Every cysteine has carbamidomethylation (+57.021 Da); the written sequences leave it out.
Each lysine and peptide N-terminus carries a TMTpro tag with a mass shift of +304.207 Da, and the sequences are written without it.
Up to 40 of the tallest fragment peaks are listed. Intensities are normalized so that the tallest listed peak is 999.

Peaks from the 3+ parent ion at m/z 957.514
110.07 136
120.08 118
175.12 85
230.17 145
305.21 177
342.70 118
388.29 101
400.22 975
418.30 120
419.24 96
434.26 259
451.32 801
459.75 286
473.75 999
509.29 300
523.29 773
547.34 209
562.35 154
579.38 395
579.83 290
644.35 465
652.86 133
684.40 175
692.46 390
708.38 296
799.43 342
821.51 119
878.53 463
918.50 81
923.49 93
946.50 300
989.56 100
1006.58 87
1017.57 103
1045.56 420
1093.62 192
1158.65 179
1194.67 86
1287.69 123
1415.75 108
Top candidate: EIHDFVLEQFNTSQGELQK
Match confidence: confident, 99%
Lower-ranked matches: none
Modified residues: only the fixed ones | Calculated monoisotopic mass: 2869.5107 Da | Matched intensity: 87% | Backbone bonds with an ion: 17 of 18 | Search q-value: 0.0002 | Protein match: Phosphatidylinositol 4-kinase alpha (PI4KA, P42356) | Taxon: Homo sapiens | Order not shown by the fragments: F10-N11
Explained peaks: y1 (451.32), y2 (579.38), y3 (692.46), y4 (821.51), y5 (878.53), y6 (1006.58), y7 (1093.62), y8 (1194.67), b1 (434.26), b2 (547.34), b3 (684.40), b3++ (342.70), b4 (799.43), b4++ (400.22), b5 (946.50), b5++ (473.75), b6 (1045.56), b6++ (523.29), b7 (1158.65), b7++ (579.83), b8 (1287.69), b8++ (644.35), b9 (1415.75), b9++ (708.38), y2-NH3 (562.35), y6-NH3 (989.56), a5 (918.50), a6 (1017.57), Imm-H (110.07), Imm-F (120.08), cleaved tag (305.21)

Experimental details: Sample conditions: organism: Homo sapiens; influenza A virus; strain: A549; material: cells; fraction: F14. Enzyme: trypsin. Dissociation method: HCD.